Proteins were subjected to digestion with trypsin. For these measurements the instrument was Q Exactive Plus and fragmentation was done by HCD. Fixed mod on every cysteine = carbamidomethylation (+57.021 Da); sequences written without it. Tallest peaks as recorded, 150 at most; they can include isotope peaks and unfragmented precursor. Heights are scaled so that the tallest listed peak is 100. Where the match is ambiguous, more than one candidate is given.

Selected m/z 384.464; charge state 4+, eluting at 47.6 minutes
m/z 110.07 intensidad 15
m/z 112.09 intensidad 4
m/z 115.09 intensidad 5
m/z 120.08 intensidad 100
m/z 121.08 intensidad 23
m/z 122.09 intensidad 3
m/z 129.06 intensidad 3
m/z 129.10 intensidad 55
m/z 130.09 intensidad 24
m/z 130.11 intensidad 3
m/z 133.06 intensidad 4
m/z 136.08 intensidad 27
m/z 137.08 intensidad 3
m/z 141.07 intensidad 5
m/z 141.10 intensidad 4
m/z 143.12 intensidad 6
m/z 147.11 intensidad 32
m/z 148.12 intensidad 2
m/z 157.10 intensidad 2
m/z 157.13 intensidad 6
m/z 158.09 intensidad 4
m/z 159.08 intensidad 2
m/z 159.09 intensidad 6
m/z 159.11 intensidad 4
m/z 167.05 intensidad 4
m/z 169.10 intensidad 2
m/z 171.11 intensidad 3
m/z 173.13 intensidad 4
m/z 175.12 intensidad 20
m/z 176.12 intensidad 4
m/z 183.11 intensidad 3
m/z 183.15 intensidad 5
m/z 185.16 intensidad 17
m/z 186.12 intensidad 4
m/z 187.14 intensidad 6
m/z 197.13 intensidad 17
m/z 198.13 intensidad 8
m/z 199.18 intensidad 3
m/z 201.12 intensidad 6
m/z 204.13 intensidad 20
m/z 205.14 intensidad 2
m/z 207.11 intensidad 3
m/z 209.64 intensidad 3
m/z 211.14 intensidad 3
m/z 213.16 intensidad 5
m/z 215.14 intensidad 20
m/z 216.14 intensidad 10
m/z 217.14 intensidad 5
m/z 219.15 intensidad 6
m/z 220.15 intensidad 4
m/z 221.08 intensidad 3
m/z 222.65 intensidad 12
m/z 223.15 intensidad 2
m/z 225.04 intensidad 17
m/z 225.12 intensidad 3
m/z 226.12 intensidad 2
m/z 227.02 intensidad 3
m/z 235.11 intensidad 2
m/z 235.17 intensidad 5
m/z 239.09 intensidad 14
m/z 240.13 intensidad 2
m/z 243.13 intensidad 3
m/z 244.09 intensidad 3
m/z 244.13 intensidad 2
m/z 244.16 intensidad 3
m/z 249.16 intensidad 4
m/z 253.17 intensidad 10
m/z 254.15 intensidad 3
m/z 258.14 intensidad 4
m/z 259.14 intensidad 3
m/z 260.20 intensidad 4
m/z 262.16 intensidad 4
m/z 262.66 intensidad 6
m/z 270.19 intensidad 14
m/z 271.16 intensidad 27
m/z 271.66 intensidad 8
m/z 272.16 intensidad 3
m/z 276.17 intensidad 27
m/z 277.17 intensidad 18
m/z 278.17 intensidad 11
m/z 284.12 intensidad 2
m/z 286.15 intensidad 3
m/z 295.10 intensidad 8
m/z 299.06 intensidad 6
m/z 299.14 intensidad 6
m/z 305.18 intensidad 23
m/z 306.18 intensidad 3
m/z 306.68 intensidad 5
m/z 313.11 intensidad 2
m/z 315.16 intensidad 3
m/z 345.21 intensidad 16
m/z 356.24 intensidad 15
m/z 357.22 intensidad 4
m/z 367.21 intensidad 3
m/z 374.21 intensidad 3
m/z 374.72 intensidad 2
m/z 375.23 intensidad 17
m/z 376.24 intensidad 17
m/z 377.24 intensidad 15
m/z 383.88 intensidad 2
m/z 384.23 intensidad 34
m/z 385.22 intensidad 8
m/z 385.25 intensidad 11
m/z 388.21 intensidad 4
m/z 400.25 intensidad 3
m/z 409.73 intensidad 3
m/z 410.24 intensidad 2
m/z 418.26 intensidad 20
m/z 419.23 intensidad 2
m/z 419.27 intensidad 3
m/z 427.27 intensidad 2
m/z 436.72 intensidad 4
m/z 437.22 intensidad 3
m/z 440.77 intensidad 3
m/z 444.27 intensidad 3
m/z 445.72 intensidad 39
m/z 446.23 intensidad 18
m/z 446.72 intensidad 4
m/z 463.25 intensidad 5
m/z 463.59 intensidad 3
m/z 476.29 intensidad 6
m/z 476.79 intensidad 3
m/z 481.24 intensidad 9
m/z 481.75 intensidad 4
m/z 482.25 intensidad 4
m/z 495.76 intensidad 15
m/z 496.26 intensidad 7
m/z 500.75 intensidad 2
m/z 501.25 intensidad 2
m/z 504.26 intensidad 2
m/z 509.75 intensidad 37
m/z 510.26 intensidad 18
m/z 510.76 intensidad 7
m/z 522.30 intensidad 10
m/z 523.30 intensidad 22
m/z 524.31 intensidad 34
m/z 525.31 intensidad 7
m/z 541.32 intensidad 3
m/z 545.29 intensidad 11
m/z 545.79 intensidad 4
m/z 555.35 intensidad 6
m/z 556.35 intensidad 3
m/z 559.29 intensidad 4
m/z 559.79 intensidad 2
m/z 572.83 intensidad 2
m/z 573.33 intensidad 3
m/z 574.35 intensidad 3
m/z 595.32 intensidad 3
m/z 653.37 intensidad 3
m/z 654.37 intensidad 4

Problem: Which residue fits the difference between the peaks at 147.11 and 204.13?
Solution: Delta = 57.02; match: glycine (G) (residue mass 57.02).

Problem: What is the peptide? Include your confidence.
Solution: {"RLRN(deam)AYDAGVLTGK": 0.98}

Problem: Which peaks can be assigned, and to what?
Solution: 129.10 y1-H2O; 445.72 b7 2+; 509.75 b9 2+; 147.11 y1; 271.16 b4 2+; 136.08 imm. Y; 130.09 y1-NH3; 305.18 y3; 523.30 b4-H2O; 418.26 y4; 204.13 y2; 510.26 b9 2+ iso1; 446.23 b7 2+ iso1; 270.19 b2; 253.17 b2-NH3; 481.24 b8 2+; 271.66 b4 2+ iso1; 385.22 int LRN(deam); 510.76 b9 2+ iso2; 201.12 y4-NH3 2+; 306.68 b5 2+; 446.72 b7 2+ iso2; 186.12 y2-H2O; 559.29 b10 2+; 388.21 b6 2+; 482.25 b8 2+ iso2; 436.72 b7-H2O 2+; 262.16 b4-H2O 2+; 481.75 b8 2+ iso1; 112.09 imm. R-NH3; 437.22 b7-H2O 2+ iso1; 244.09 int DAG; 419.27 y4 iso1; 137.08 imm. Y iso1; 130.11 y1-H2O iso1; 574.35 y6; 306.18 y3 iso1; 400.25 y4-H2O; 541.32 b4; 209.64 y4 2+; 272.16 b4 2+ iso2; 559.79 b10 2+ iso1; 500.75 b9-H2O 2+; 148.12 y1 iso1; 205.14 y2 iso1